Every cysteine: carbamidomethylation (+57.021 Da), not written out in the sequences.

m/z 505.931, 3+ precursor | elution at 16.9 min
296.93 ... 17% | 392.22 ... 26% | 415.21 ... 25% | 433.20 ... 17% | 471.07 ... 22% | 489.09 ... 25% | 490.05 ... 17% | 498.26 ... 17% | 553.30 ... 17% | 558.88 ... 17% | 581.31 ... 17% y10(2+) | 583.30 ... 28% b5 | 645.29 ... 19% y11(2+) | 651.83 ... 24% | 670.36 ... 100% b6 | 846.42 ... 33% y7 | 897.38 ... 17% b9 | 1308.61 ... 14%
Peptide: LLQDLSAGVEWER, probability 99%
Modifications: none
Molecular formula: C67H106N18O22
Calculated monoisotopic mass: 1514.7729 Da
Explained intensity: 48%
Bond coverage: 5 of 12
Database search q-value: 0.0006
From protein: Innexin (inx, A0A075A5L6)
Taxon: Opisthorchis viverrini

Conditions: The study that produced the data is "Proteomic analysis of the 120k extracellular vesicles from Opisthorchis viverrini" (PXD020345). The sample was prepared from Opisthorchis viverrini. Vesicles from adult fluke culture medium purified by ultracentrifugation and an iodixanol gradient; trypsin shaving, sonication cargo release, Triton/SDS membrane solubilisation; in-gel digestion (5 slices); Eksigent nanoLC C18, TripleTOF 6600, positive mode, information-dependent acquisition. Sample conditions: material: 120k extracellular vesicles from adult worm excretory/secretory products; medium: RPMI 1640 with 1% glucose; extract: intravesicular cargo proteins (sonication release); fraction: gel slice 4. The digesting enzyme was trypsin. Recorded on TripleTOF 6600. Fragments were measured at unit resolution, so match them within 0.5 m/z.